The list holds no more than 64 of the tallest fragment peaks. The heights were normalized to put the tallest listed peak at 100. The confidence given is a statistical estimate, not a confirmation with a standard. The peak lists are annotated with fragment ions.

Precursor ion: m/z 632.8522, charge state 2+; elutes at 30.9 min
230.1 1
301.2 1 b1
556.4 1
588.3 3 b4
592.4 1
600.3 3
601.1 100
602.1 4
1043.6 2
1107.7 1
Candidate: (tmt)-AASEGPM(ox)K(tmt)
Assignment confidence: good, 90%
Runners-up: none
Modifications: a TMT 6/10/11-plex tag on the N-terminus, oxidation on M7 and a TMT 6/10/11-plex tag on K8
Elemental formula: C48[13C]8H95N11[15N]2O17S
Precursor error: -0.0 ppm
Matched intensity: 4%
Backbone bonds with an ion: 2 of 7
Neutral mass: 1263.690 Da
Order not fixed by the main ion series: A2-E4, G5-K8

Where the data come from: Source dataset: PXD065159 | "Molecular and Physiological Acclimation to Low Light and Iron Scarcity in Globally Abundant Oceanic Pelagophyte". Sample species: Pelagomonas calceolata. Sample conditions: strain: CCMP1756; material: cells; medium: Aquil synthetic seawater; mixed conditions: iron replete, deplete and resupply at high and low light, day and night, plus pooled reference; fraction: 4. Protein cleavage by trypsin. The spectra come from LTQ Orbitrap Velos, and fragmentation was by CID. MS2 resolution: low (0.5 m/z tolerance).